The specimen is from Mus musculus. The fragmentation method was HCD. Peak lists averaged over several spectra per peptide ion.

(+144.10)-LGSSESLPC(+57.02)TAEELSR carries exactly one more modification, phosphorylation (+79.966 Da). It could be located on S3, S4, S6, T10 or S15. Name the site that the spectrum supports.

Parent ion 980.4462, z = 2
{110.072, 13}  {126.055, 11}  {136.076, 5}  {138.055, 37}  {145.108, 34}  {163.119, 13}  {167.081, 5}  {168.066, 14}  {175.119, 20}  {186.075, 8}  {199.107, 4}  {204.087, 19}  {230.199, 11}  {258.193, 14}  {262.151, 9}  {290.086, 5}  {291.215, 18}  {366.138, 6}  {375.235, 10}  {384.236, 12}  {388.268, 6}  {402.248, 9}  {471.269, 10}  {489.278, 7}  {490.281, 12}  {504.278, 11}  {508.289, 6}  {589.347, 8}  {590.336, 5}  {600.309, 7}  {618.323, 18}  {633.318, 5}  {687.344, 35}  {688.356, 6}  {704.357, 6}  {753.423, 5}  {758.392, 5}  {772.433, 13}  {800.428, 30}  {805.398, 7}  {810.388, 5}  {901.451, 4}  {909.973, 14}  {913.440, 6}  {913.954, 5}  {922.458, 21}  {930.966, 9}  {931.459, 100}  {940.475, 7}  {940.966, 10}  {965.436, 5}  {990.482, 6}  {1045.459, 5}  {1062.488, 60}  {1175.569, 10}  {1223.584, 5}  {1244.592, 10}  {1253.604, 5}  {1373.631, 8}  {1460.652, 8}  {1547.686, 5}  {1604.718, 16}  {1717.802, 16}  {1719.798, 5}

On the basis of b4 at 489.278 and b5 at 618.323, the site that fits is S6, not S4. Modification at S6 explains b3 at 402.248, b4 at 489.278 and b5 at 618.323; modification at S3 does not. Judged by y7 at 805.398, y9 at 1062.488 and y10 at 1175.569, the fit is to S6 and not to T10. S6 is the site: (+144.10)-LGSSES(+79.97)LPC(+57.02)TAEELSR.

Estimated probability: 99%
Ion assignments: whole tag at 145.108, y1 at 175.119, a1 at 230.199, b1 at 258.193, y2 at 262.151, y3 at 375.235, b3-H2O at 384.236, b3 at 402.248, b4-H2O at 471.269, b4 at 489.278, y4 at 504.278, b5-H2O at 600.309, b5 at 618.323, y5 at 633.318, b6-H3PO4 at 687.344, b6-H3PO4 13C at 688.356, y6 at 704.357, b7-H3PO4 at 800.428, y7 at 805.398, precursor-H3PO4(2+) at 931.459, y8 at 965.436, y9-NH3 at 1045.459, y9 at 1062.488, y10 at 1175.569, y11-H3PO4 at 1244.592, y12-H3PO4 at 1373.631, y15-H3PO4 at 1604.718